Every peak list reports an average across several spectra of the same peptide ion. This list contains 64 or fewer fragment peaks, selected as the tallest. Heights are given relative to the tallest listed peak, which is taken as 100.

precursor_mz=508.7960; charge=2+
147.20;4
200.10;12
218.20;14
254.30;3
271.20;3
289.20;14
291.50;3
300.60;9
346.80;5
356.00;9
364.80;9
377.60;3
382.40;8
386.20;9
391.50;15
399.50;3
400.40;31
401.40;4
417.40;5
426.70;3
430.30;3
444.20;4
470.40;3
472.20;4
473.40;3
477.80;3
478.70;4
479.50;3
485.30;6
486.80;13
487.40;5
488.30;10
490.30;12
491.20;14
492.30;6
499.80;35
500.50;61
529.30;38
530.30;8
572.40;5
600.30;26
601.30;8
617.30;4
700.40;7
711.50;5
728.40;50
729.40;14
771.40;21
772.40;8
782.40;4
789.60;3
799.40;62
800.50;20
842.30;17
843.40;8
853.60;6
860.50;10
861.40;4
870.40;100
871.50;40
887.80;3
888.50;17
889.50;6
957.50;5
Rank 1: RATTVAQAAK (0.99)
PTMs: none | Matched intensity: 65% | Bond coverage: 7 of 9 | Protein match: Probable pre-mRNA-splicing factor ATP-dependent RNA helicase prp43 (prp43, O42945)
What each peak is: y1 +K 147.20, y2 +A 218.20, y3 +A 289.20, y5 +AQ 488.30, y9 860.50, b4 430.30, b5 +V 529.30, b6 +A 600.30, b7 +Q 728.40, b7^2 364.80, b8 +A 799.40, b8^2 400.40, b9 +A 870.40, y3-18 271.20, y8-18^2 386.20, b8-17 782.40, a7 700.40, a2 or y2-18 200.10, y8-18 or a8 771.40, prec-18^2 499.80, b5+i 530.30, b6+i 601.30, b7+i 729.40, b8+i 800.50, y9+i 861.40, b9+i 871.50

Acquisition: Source organism: Schizosaccharomyces pombe. Fragmentation was done with CID. Fragment tolerance: 0.5 m/z.